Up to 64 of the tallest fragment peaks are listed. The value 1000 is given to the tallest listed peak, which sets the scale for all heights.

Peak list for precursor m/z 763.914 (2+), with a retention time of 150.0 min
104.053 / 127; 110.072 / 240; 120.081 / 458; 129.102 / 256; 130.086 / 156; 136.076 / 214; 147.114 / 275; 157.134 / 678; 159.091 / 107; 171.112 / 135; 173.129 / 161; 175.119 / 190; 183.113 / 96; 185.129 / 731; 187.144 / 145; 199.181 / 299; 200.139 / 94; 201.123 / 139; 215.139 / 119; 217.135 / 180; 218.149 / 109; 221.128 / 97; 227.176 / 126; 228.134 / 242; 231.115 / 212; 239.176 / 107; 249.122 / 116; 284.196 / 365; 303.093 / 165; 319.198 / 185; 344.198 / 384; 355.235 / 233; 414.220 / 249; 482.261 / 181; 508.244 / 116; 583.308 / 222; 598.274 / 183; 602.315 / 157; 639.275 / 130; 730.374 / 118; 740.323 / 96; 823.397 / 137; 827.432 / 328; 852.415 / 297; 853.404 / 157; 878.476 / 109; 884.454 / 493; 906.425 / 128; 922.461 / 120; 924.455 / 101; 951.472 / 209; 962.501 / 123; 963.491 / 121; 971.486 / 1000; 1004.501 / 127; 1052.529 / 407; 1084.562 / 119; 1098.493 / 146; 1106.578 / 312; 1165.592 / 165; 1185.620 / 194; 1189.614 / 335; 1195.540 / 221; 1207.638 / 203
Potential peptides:
1) FTLLTVSSGITEMK (prob. 99%)
Modifications: none
Observed mass: 1525.813 Da
Peak annotations: 104.053 immonium M, 120.081 immonium F, 129.102 y1-H2O, 130.086 y1-NH3, 147.114 y1, 221.128 a2, 231.115 b2-H2O, 249.122 b2, 344.198 b3-H2O, 508.244 y4, 583.308 y11 2+, 852.415 y8, 951.472 y9, 1052.529 y10, 1165.592 y11
Probable co-eluting peptide: ALVAIGTHDLDTLSGPFTYTAK/3 at m/z 764.40, with 185.129 b2, 218.149 y2, 284.196 b3, 319.198 y3, 355.235 b4, 482.261 y4, 730.374 y6, 827.432 y7, 878.476 b9, 884.454 y8, 971.486 y9, 1084.562 y10, 1106.578 b11, 1185.620 y11, 1207.638 b12

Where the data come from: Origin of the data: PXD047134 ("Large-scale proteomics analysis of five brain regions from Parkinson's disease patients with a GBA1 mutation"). Taxonomy: Homo sapiens. Experimental condition: material: brain tissue; clinical group: idiopathic Parkinson's disease. For digestion, trypsin was used. Setup: Q Exactive HF, HCD.